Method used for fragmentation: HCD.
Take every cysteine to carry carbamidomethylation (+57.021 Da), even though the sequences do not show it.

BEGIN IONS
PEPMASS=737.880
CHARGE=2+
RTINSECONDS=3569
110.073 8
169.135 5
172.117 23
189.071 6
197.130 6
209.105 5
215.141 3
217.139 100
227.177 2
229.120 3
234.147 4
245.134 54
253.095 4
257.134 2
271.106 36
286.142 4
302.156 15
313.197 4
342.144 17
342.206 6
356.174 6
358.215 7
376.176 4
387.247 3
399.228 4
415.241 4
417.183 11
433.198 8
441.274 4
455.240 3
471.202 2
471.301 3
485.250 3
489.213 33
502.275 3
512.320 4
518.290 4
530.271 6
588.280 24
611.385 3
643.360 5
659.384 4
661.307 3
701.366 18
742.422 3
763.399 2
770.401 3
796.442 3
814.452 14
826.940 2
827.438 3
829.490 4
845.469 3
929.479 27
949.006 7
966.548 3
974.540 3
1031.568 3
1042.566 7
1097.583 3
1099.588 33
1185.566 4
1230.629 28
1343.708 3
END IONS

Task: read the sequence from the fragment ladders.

Precursor m/z 737.880 at 2+ works out to 1473.745 Da neutral mass.

Beginning at water plus a proton (19.018), read the y ions from the C-terminus:
y2 271.106: +252.088 = possibly D + H (order not shown)
y3 342.144: +71.038 = A
y4 489.213: +147.069 = F
y5 588.280: +99.067 = V
y6 701.366: +113.086 = L/I
y7 814.452: +113.086 = L/I
y8 929.479: +115.027 = D
y9 1042.566: +113.087 = L/I
y10 1099.588: +57.022 = G
y11 1230.629: +131.041 = M
y12 1343.708: +113.079 = L/I
The gap from the last y ion to the whole peptide (MH+) is 131.04, which corresponds to M

b series read N-terminus first; origin at a proton (1.007):
b2 245.134: +244.127 = possibly F + P, or L/I + M (order not shown)
b3 376.176: +131.042 = M
b4 433.198: +57.022 = G
b6 661.307: +228.109 = possibly D + L/I, or E + V, or M + P (order not shown)

That gives MLMGLDLLVFA[gap 252.088]; these steps do not settle the rest. L = Leu or Ile.

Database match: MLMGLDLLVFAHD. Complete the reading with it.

HD weighs 252.086, for the gap of 252.088.
Total: 1473.736 Da calculated, 1473.745 Da from the precursor.

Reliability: 99%
Identified fragments:
110.073,immonium H
189.071,internal MG
209.105,internal AH
217.139,a2
227.177,internal LL
229.120,internal LD
245.134,b2
253.095,y2-18
271.106,y2
286.142,internal GLD
302.156,internal LMG
342.144,y3
342.206,internal LDL
356.174,internal FAH
376.176,b3
399.228,internal GLDL
415.241,internal LMGL
417.183,internal MGLD
433.198,b4
441.274,internal DLLV
471.202,y4-18
489.213,y4
588.280,y5
661.307,b6
701.366,y6
796.442,y7-18
814.452,y7
929.479,y8
1042.566,y9
1099.588,y10
1230.629,y11
1343.708,y12